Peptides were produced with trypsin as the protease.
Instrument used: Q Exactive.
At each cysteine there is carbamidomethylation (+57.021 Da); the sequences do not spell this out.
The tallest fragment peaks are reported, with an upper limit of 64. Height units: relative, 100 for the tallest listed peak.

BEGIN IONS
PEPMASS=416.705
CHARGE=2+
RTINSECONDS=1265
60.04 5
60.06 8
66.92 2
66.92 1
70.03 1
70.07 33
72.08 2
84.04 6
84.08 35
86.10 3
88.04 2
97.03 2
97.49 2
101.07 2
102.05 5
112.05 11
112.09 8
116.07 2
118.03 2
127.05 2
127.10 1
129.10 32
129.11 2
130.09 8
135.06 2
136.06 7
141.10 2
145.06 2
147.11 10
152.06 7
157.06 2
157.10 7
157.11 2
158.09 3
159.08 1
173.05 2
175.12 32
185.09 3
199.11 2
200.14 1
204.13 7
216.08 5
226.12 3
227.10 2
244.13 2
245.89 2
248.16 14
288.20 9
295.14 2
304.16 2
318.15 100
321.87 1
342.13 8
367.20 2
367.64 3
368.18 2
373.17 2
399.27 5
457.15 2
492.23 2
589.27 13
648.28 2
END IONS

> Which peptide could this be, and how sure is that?
KDPEDTK
Confidence: 0.90
Close rivals: -

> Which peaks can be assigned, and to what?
{"imm. K-NH3": 84.08, "imm. P": 70.07, "y1-H2O": 129.10, "y2": 248.16, "y5": 589.27, "y1": 147.11, "y1-NH3": 130.09, "imm. E-H2O": 84.04, "imm. E": 102.05, "b2-H2O": 226.12, "imm. D": 88.04, "b2-NH3": 227.10, "b2": 244.13, "y4": 492.23, "y5++": 295.14}

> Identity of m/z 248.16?
m/z 248.16 is labelled y2, which refers to the last 2 residues (TK), charge 1+.

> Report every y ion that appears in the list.
y1, y2, y4 and y5.

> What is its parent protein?
Brain enriched myelin associated protein 1 (Bcas1, A0ABK0LVS3, Rattus norvegicus), residues 259 to 265.

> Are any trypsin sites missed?
1, namely after K1.